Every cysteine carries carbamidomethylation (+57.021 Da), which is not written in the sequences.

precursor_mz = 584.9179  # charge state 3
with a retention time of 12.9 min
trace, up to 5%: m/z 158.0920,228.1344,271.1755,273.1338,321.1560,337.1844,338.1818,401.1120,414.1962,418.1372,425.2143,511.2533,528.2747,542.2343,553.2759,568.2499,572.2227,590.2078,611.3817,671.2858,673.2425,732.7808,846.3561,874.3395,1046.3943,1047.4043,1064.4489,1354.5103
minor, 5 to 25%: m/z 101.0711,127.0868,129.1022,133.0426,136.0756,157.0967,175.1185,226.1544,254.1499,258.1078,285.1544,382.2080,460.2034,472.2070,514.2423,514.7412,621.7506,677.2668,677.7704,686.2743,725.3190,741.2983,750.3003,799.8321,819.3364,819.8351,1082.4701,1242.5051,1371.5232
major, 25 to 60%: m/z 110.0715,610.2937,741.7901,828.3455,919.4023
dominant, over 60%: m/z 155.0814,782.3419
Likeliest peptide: PGVQECYHGN[Deamidated]GQSYR
Certainty: 0.99
Competing matches: -
Mods: deamidation on N10; Chemical formula: C73H105N23O26S; Monoisotopic mass: 1751.7322 Da; Cleavages seen: 14 of 14; Protein: Apolipoprotein(a) (LPA, P08519); Organism: Homo sapiens; Order not fixed by the main ion series: none
Identified fragments: 782.3419 = y7, 155.0814 = b2, 110.0715 = immonium H, 610.2937 = y5, 919.4023 = y8, 828.3455 = y14(2+), 741.7901 = y12-17(2+), 136.0756 = immonium Y, 460.2034 = y8(2+), 254.1499 = b3, 725.3190 = y6, 127.0868 = a2, 1082.4701 = y9, 129.1022 = int. GV-28, 175.1185 = y1, 741.2983 = y12-18(2+), 750.3003 = y12(2+), 799.8321 = y13(2+), 621.7506 = y10(2+), 1242.5051 = y10, 686.2743 = y11(2+), 226.1544 = a3, 101.0711 = immonium Q, 819.8351 = y14-17(2+), 677.7704 = y11-18(2+)+i, 285.1544 = int. GVQ, 258.1078 = int. QE, 677.2668 = y11-18(2+), 133.0426 = immonium C(cam), 382.2080 = b4, 157.0967 = int. GV, 819.3364 = y14-18(2+), 418.1372 = int. QEC, 414.1962 = int. GVQE, 425.2143 = y3, 158.0920 = y1-17, 511.2533 = b5, 1354.5103 = y11-17, 228.1344 = int. VQ, 553.2759 = y4, 671.2858 = b6, 321.1560 = y2-17, 1064.4489 = y9-18, 338.1818 = y2

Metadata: Sampled organism(s): Homo sapiens. Conditions of this sample: material: high density lipoprotein (HDL) particles; clinical group: healthy control; fraction: SCX salt step 50 mM; method: 2D SCX/RP LC-MS/MS, Q Exactive. Protease: trypsin. Spectra were acquired by HCD fragmentation.